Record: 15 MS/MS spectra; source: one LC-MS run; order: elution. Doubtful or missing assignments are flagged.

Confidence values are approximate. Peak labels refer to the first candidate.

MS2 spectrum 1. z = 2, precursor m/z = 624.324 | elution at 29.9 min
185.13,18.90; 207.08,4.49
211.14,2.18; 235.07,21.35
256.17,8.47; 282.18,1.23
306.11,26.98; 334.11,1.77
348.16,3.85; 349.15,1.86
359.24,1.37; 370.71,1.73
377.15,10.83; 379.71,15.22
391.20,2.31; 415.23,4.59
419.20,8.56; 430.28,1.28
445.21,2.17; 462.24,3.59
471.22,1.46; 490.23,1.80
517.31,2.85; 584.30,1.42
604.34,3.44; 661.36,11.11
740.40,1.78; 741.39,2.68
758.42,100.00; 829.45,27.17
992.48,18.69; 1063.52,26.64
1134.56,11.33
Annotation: 359.24 -> y3, 430.28 -> y4, 517.31 -> y5, 604.34 -> y6, 661.36 -> y7, 758.42 -> y8, 379.71 -> y8(2+), 829.45 -> y9, 415.23 -> y9(2+), 992.48 -> y10, 1063.52 -> y11, 1134.56 -> y12, 185.13 -> b2, 256.17 -> b3, 419.20 -> b4, 490.23 -> b5, 740.40 -> y8-H2O, 741.39 -> y8-NH3, 370.71 -> y8-H2O(2+), 391.20 -> a4, 462.24 -> a5, 207.08 -> int(AM[+31.9898]-CO), 235.07 -> int(AM[+31.9898]), 306.11 -> int(AAM[+31.9898]), 377.15 -> int(AAM[+31.9898]A), 471.22 -> int(PGSSAA)
Match: IAAM[+31.9898]APGSSAAIR, probable, 90%
Source protein: Serine protease (CT1447, Q8KCH4)
Protein positions: 368-380

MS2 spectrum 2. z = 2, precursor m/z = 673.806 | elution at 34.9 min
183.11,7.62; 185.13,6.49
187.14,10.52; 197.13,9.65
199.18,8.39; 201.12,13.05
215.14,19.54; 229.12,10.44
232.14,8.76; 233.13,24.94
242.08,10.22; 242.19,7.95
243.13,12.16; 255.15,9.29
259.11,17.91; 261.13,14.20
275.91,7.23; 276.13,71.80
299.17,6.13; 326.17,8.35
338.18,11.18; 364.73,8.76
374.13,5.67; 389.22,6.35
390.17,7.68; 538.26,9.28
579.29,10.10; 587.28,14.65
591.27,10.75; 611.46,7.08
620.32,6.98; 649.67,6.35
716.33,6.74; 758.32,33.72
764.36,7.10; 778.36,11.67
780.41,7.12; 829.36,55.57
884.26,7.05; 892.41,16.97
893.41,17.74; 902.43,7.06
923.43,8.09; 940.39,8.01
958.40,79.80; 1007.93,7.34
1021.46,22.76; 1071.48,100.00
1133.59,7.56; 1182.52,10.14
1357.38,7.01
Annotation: 538.26 -> y4, 758.32 -> y6, 829.36 -> y7, 958.40 -> y8, 1071.48 -> y9, 276.13 -> b2, 389.22 -> b3, 940.39 -> y8-H2O, 1182.52 -> y10-NH3, 591.27 -> y10-H2O(2+), 259.11 -> b2-NH3, 215.14 -> int(IE-CO), 243.13 -> int(IE)
Match: FQIEAGM[+31.9898]EYAR, probable, 90%
Source protein: Transporter (CT1745, Q8KBP0)
Protein positions: 41-51

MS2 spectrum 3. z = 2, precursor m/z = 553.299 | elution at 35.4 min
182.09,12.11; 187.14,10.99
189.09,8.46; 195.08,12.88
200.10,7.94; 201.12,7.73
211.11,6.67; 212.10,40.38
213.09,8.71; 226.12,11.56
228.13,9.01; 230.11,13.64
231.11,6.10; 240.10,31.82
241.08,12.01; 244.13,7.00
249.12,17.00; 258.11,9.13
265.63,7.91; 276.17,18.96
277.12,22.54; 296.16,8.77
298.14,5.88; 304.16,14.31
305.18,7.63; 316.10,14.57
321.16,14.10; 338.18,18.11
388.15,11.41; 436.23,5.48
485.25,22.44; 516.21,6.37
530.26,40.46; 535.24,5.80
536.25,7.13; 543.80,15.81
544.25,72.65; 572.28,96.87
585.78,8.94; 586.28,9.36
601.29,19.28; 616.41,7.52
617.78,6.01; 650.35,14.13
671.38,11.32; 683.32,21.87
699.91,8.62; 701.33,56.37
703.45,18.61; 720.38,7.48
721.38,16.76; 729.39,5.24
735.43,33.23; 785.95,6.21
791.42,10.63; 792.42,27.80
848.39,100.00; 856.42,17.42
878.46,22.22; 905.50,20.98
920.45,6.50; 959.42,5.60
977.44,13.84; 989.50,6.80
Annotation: no assignments
Match: no reliable match

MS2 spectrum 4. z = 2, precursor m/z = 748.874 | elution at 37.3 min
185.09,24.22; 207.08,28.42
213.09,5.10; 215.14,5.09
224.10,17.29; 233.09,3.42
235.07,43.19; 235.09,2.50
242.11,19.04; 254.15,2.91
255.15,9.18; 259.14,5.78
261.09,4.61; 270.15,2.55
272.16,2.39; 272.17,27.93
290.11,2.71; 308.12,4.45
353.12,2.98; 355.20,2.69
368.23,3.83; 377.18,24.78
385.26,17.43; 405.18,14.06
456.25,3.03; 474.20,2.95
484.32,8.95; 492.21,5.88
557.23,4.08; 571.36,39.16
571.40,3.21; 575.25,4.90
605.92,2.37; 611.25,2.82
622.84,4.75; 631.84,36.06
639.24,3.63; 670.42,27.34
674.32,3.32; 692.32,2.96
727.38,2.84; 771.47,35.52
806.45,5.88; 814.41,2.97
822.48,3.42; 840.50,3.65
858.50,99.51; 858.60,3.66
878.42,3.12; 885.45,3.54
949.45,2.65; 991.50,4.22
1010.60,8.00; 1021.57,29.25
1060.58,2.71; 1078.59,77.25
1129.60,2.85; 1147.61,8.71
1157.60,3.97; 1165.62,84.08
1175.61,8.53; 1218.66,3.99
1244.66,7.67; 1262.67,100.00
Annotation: 272.17 -> y2, 385.26 -> y3, 484.32 -> y4, 571.36 -> y5, 670.42 -> y6, 771.47 -> y7, 858.50 -> y8, 1021.57 -> y9, 1078.59 -> y10, 1165.62 -> y11, 1262.67 -> y12, 631.84 -> y12(2+), 235.07 -> b2, 639.24 -> b6, 255.15 -> y2-NH3, 368.23 -> y3-NH3, 840.50 -> y8-H2O, 1060.58 -> y10-H2O, 1147.61 -> y11-H2O, 1244.66 -> y12-H2O, 622.84 -> y12-H2O(2+), 207.08 -> a2, 611.25 -> a6, 185.09 -> int(PS), 224.10 -> int(PSG-H2O), 233.09 -> int(M[+31.9898]P-CO), 242.11 -> int(PSG), 261.09 -> int(M[+31.9898]P), 290.11 -> int(SGY-H2O), 308.12 -> int(SGY), 405.18 -> int(PSGY), 492.21 -> int(PSGYS)
Match: AM[+31.9898]PSGYSTVSVLPR, probable, 90%
Source protein: Helicase HerA central domain-containing protein (CT1094, Q8KDF6)
Protein positions: 503-516

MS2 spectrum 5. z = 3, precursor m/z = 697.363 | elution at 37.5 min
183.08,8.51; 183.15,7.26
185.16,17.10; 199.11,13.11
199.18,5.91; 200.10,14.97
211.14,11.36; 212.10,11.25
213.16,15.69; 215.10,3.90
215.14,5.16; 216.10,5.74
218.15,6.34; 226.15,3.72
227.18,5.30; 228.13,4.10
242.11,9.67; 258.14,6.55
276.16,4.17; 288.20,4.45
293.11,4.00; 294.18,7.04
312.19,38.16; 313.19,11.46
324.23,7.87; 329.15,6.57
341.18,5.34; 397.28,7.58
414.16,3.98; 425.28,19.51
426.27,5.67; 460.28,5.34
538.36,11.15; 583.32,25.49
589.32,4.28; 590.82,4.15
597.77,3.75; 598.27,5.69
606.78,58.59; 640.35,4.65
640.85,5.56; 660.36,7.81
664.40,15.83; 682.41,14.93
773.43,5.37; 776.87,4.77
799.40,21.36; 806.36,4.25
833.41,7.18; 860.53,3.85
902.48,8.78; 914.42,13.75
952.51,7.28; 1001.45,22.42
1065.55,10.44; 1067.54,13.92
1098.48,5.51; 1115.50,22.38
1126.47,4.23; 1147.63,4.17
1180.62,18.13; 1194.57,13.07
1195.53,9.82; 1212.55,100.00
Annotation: no assignments
Match: unidentified

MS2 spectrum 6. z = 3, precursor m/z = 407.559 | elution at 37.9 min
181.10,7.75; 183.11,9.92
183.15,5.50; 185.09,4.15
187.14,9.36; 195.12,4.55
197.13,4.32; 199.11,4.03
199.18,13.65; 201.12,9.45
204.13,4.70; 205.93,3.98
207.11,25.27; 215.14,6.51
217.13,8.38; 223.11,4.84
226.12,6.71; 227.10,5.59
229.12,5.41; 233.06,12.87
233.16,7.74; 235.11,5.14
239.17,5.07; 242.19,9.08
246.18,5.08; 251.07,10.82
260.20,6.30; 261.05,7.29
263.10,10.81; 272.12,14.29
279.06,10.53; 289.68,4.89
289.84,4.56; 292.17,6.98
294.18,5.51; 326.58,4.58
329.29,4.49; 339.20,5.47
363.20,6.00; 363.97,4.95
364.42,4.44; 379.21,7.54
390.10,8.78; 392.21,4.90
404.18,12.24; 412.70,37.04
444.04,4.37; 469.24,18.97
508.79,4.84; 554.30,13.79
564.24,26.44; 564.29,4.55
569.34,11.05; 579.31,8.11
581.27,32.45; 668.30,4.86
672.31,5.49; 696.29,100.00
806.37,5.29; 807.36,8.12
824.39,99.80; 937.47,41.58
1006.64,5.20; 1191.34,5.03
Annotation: 363.20 -> y3, 581.27 -> y4, 696.29 -> y5, 824.39 -> y6, 412.70 -> y6(2+), 937.47 -> y7, 469.24 -> y7(2+), 554.30 -> y9(2+), 564.24 -> y4-NH3, 806.37 -> y6-H2O, 807.36 -> y6-NH3, 404.18 -> y6-NH3(2+), 242.19 -> int(IK)
Match: LGIIKDW[+31.9898]TSR, probable, 90%
Source protein: Small ribosomal subunit protein uS3 (rpsC, Q8KAH8)
Protein positions: 12-21

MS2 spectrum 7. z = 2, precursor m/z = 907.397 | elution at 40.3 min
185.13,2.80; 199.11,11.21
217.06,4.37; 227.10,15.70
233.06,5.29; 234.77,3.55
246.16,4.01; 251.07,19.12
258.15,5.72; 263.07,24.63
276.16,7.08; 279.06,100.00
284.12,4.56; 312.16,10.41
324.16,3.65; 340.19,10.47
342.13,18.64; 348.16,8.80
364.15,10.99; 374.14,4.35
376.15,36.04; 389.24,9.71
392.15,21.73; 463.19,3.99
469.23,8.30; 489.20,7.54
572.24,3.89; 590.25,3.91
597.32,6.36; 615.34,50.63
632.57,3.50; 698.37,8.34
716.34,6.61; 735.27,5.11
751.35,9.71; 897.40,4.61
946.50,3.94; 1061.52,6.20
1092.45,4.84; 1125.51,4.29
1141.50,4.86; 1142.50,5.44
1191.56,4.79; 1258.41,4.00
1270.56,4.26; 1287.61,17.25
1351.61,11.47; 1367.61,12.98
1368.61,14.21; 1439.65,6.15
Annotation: 276.16 -> y2, 389.24 -> y3, 615.34 -> y5, 1141.50 -> y9, 1270.56 -> y10, 1367.61 -> y11, 263.07 -> b2, 376.15 -> b3, 258.15 -> y2-H2O, 597.32 -> y5-H2O, 312.16 -> b3-CH4SO, 348.16 -> a3, 340.19 -> int(PEL), 342.13 -> int(PED), 374.14 -> int(EDF-H2O), 392.15 -> int(EDF), 469.23 -> int(PELE), 489.20 -> int(PEDF), 590.25 -> int(PEDFT), 1142.50 -> y9 iso1, 1368.61 -> y11 iso1
Match: M[+15.9949]DIAPEDFTM[+31.9898]PELEK, probable, 85%
Source protein: GTPase Obg (obg, Q8KAF0)
Protein positions: 282-296

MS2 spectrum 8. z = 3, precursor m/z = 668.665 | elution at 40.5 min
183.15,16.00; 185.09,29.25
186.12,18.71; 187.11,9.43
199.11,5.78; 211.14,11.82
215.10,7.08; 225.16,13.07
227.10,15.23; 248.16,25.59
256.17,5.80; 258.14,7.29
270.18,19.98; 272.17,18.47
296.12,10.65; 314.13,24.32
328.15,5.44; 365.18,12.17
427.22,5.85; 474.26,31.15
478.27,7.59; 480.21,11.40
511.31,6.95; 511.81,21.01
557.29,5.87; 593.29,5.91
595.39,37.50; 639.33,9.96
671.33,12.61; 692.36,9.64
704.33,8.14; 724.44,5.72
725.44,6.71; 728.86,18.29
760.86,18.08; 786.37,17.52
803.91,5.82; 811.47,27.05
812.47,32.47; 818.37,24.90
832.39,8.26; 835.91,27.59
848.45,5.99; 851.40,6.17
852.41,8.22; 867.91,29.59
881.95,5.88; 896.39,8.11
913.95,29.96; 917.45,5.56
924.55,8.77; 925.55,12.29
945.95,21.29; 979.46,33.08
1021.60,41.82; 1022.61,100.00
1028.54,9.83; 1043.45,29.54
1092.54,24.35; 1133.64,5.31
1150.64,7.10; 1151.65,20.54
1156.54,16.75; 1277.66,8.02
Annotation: 248.16 -> y2, 474.26 -> y4, 760.86 -> y12(2+), 818.37 -> y13(2+), 867.91 -> y14(2+), 917.45 -> y15(2+), 945.95 -> y16(2+), 270.18 -> b3, 557.29 -> y5-CH4SO, 728.86 -> y12-CH4SO(2+), 786.37 -> y13-CH4SO(2+), 835.91 -> y14-CH4SO(2+), 913.95 -> y16-CH4SO(2+)
Match: IGVVDYGKIFQM[+31.9898]M[+15.9949]PETK, probable, 85%
Source protein: Outer membrane protein OmpH (ompH, Q8KFR8)
Protein positions: 47-63

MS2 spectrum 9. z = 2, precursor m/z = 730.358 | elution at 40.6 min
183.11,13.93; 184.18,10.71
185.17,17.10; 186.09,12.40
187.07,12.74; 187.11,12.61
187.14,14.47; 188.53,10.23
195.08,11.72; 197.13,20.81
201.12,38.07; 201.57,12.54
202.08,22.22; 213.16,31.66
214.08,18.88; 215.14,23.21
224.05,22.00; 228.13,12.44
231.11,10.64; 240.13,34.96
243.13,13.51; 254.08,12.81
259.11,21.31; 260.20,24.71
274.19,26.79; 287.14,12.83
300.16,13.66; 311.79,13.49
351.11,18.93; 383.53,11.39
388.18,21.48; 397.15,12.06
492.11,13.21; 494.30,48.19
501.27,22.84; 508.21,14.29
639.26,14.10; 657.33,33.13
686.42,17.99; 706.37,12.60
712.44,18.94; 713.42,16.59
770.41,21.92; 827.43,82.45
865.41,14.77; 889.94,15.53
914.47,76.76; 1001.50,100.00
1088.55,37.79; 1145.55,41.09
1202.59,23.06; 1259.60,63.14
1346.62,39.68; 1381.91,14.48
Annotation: 260.20 -> y2, 494.30 -> y4, 657.33 -> y5, 770.41 -> y6, 827.43 -> y7, 914.47 -> y8, 1001.50 -> y9, 1145.55 -> y11, 1259.60 -> y13, 1346.62 -> y14, 201.12 -> b2, 183.11 -> b2-H2O, 240.13 -> b3-H2O, 202.08 -> int(SGG), 259.11 -> int(SGGG)
Match: LSGGGSSSGLM[+31.9898]SFLK, probable, 90%
Source protein: Vitamin B12-dependent ribonucleotide reductase (CT0578, Q8KEV4)
Protein positions: 204-218

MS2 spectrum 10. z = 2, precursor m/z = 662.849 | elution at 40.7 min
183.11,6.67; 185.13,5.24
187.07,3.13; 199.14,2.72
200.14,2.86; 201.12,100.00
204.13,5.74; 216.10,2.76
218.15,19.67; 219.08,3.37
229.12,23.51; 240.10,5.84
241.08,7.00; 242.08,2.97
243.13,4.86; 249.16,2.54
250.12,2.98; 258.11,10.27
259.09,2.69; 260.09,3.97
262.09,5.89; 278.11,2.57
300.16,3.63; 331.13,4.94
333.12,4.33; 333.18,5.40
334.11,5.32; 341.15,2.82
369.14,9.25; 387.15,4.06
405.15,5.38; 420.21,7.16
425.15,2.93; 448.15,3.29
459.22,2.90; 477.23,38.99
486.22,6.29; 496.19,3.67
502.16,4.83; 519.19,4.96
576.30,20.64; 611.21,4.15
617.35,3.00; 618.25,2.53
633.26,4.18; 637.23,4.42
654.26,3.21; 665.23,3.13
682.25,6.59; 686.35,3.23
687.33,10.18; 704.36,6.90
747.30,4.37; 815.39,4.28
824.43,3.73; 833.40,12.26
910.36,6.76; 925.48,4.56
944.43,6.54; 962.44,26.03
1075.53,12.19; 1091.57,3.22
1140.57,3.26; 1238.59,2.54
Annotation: 204.13 -> y2, 824.43 -> y7, 925.48 -> y8, 1140.57 -> y10, 185.13 -> b2
Match: ALTNTGTW[+15.9949]FIGK, outside chance, 25%

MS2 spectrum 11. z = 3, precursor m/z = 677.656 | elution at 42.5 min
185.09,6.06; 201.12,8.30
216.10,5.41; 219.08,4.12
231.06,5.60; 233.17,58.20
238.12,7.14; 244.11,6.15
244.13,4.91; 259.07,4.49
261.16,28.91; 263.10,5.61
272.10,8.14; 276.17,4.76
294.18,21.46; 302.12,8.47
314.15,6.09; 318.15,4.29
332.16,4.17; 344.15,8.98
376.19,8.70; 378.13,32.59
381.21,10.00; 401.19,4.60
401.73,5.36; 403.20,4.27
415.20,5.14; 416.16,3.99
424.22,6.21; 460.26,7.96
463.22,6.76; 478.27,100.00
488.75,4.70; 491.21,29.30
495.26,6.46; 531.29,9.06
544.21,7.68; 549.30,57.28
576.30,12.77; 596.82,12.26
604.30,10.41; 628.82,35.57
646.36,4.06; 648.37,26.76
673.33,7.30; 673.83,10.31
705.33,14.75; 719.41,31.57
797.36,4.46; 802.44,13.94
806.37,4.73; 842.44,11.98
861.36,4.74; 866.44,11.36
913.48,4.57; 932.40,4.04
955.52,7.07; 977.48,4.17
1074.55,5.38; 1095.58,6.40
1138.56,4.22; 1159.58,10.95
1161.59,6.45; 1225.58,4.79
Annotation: 294.18 -> y2, 381.21 -> y3, 478.27 -> y4, 549.30 -> y5, 648.37 -> y6, 719.41 -> y7, 866.44 -> y8, 1138.56 -> y11, 1225.58 -> y12, 261.16 -> b2, 376.19 -> b3, 491.21 -> b4, 604.30 -> b5, 806.37 -> b6, 276.17 -> y2-H2O, 460.26 -> y4-H2O, 531.29 -> y5-H2O, 802.44 -> y8-CH4SO, 977.48 -> y9-NH3, 488.75 -> y9-H2O(2+), 1074.55 -> y11-CH4SO, 1161.59 -> y12-CH4SO, 705.33 -> y13-H2O(2+), 233.17 -> a2, 463.22 -> a4, 576.30 -> a5, 185.09 -> int(PS), 216.10 -> int(SQ), 219.08 -> int(M[+15.9949]A), 231.06 -> int(DD), 263.10 -> int(FD), 314.15 -> int(PSF-H2O), 318.15 -> int(M[+15.9949]AV), 332.16 -> int(PSF), 344.15 -> int(DDI), 378.13 -> int(FDD), 403.20 -> int(IW[+15.9949]S)
Match: LFDDIW[+15.9949]SGSQM[+15.9949]AVAPSFK, favoured, 75%

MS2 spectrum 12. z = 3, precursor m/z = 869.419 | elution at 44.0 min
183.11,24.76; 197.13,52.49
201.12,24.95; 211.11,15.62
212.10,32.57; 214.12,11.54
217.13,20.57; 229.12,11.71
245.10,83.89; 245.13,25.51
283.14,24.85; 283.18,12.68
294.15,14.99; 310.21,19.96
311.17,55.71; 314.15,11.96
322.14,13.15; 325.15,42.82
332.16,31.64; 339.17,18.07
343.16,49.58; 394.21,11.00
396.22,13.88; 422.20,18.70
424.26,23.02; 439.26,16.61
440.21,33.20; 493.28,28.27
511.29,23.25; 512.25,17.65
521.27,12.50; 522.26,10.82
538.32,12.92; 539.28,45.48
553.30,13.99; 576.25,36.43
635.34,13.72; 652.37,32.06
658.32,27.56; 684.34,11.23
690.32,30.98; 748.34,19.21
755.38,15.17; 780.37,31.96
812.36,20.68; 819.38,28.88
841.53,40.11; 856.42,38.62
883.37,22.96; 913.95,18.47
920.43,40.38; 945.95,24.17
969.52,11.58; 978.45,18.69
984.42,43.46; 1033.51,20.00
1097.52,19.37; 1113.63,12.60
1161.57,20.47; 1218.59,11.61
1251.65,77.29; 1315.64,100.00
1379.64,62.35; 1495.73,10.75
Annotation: 883.37 -> y7, 984.42 -> y8, 1379.64 -> y13, 690.32 -> y13(2+), 229.12 -> b2, 343.16 -> b3, 440.21 -> b4, 539.28 -> b5, 652.37 -> b6, 211.11 -> b2-H2O, 325.15 -> b3-H2O, 422.20 -> b4-H2O, 521.27 -> b5-H2O, 522.26 -> b5-NH3, 635.34 -> b6-NH3, 201.12 -> a2, 511.29 -> a5, 212.10 -> int(PGG), 283.14 -> int(PGGA), 310.21 -> int(PVI), 311.17 -> int(VNP), 314.15 -> int(PFS-H2O), 332.16 -> int(PFS), 396.22 -> int(PGGAL), 424.26 -> int(NPVI), 576.25 -> int(PFSPM[+15.9949])
Match: EVNPVIPFSPM[+15.9949]PGGALTANTQM[+31.9898]MR, outside chance, 20%; or EVNPVIPFSPM[+15.9949]PGGALTANTQMM[+31.9898]R, outside chance, 10%

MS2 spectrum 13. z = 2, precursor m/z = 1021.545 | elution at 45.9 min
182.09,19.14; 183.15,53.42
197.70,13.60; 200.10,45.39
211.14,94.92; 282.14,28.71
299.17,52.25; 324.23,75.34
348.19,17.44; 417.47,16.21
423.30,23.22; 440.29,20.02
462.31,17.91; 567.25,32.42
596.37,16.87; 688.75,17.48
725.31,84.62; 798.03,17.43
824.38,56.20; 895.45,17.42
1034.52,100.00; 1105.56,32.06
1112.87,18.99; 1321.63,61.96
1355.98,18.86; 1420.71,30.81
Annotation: 567.25 -> y5, 725.31 -> y7, 824.38 -> y8, 1034.52 -> y10, 1105.56 -> y11, 1321.63 -> y13, 1420.71 -> y14, 200.10 -> b2, 299.17 -> b3, 182.09 -> b2-H2O, 282.14 -> b3-NH3, 183.15 -> int(PL-CO), 211.14 -> int(PL), 324.23 -> int(PLL), 423.30 -> int(VPLL)
Match: QAVPLLVSEAPIVGTGM[+31.9898]EAK, uncertain, 40%

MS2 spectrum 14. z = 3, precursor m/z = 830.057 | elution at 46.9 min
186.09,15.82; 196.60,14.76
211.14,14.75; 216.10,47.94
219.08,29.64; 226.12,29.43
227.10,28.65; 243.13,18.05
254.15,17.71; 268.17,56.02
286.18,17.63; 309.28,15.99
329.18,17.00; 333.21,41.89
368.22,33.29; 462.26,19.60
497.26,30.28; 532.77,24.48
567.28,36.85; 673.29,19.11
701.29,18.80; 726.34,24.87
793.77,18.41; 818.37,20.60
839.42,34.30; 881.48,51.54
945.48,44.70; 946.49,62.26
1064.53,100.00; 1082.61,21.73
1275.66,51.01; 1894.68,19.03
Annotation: 726.34 -> y6, 839.42 -> y7, 1064.53 -> y9, 532.77 -> y9(2+), 219.08 -> b2, 818.37 -> b8, 701.29 -> b7-H2O, 329.18 -> int(QLS)
Match: M[+15.9949]ASIDGQVFGSDSLPQLSEM[+31.9898]LSK, uncertain, 40%

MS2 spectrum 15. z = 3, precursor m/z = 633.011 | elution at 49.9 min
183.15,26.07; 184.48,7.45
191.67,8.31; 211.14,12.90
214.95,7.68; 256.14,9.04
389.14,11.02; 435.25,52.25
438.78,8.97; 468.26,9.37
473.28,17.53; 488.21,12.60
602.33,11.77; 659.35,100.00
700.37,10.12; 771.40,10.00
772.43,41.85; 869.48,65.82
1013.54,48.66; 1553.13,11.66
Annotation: 473.28 -> y4, 602.33 -> y5, 659.35 -> y6, 772.43 -> y7, 869.48 -> y8, 435.25 -> y8(2+), 1013.54 -> y10, 488.21 -> b4, 700.37 -> b6, 771.40 -> b7, 183.15 -> int(PL-CO), 211.14 -> int(PL), 389.14 -> int(GEW[+15.9949])
Match: VGEW[+15.9949]VLAIGSPLGENLAR, favoured, 70%

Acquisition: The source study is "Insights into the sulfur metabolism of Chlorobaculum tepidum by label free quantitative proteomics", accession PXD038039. Source organism: Chlorobaculum tepidum TLS. Experimental condition: material: extracellular sulfur globules; time: 40 hours post incubation. Enzyme: trypsin. MS2 fragmentation method: HCD.